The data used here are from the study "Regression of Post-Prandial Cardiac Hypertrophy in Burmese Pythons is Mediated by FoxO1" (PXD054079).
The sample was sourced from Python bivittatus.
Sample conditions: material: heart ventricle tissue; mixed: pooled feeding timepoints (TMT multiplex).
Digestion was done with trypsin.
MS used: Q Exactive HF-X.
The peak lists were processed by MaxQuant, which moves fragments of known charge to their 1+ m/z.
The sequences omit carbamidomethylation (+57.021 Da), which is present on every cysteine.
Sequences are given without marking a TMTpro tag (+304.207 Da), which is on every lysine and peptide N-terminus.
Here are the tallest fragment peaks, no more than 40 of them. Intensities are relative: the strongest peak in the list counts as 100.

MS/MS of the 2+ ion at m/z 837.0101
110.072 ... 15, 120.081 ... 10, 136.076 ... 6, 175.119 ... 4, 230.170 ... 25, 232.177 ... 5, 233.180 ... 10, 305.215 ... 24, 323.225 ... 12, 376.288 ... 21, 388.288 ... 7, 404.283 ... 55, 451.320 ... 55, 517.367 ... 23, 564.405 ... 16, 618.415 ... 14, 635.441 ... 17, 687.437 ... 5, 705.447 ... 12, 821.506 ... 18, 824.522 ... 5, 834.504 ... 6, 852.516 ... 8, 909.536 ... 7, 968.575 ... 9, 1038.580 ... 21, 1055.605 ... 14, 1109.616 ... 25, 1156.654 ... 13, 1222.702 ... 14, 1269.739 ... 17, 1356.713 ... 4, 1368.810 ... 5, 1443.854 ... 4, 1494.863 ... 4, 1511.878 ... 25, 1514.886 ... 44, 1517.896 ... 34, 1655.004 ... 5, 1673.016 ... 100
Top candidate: VLTSFGEAIK
Conf.: 99%
Mods: only the fixed ones | Precursor mass error: -0.0 ppm | Explained intensity: 71% | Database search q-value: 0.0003 | Source protein: Hemoglobin subunit beta-2-like (LOC103064415, A0A9F2WLS5) | Residues: 68-77 | Species: Python bivittatus | Neutral mass: 1672.006 Da | Order not shown by the fragments: none
Interpreted peaks: Imm-F at 120.081, cleaved tag at 305.215, a1 at 376.288, b1 at 404.283, y1 at 451.320, b2 at 517.367, y2 at 564.405, b3 at 618.415, y3 at 635.441, b4-H2O at 687.437, b4 at 705.447, y5 at 821.506, a5 at 824.522, b5-H2O at 834.504, b5 at 852.516, b6 at 909.536, y6 at 968.575, b7 at 1038.580, y7 at 1055.605, b8 at 1109.616, y8 at 1156.654, b9 at 1222.702, y9 at 1269.739, prec at 1673.016